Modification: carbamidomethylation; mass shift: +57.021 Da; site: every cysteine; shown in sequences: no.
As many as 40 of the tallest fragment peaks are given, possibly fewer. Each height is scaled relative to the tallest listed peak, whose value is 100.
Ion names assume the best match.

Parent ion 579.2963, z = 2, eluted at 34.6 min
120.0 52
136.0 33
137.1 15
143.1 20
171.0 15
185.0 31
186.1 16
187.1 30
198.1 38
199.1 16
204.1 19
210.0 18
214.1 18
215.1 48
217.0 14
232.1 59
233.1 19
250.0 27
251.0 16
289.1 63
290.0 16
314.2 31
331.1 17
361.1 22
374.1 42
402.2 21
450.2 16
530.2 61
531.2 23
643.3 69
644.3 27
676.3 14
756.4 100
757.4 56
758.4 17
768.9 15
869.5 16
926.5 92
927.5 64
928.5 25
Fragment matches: y1 (185.0); y2 (314.2); y4 (530.2); y5 (643.3); y6 (756.4); y7 (869.5); y8 (926.5); b2 (232.1); b3 (289.1); b4 (402.2); b2-H2O (214.1); a2 (204.1); y4 iso1 (531.2); y5 iso1 (644.3); y6 iso1 (757.4); y8 iso1 (927.5)
Rank 1: ACGIIISEER[Label:13C(6)15N(4)] (confidence 99%)
Modified residues: a heavy SILAC label on R10
Calculated monoisotopic mass: 1156.5786 Da
Precursor error: -0.5 ppm
Intensity explained: 57%
Cleavages seen: 7 of 9
Source protein: Exportin-1 (CRM1, P30822)
Taxon: Saccharomyces cerevisiae
Order not shown by the fragments: A1-C2, S7-E8

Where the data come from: Material from Saccharomyces cerevisiae was analysed. Sample details: material: chromatin fraction. Enzyme: trypsin. Acquired on Orbitrap Fusion with HCD. Fragment masses are of low resolution, good to about 0.5 m/z.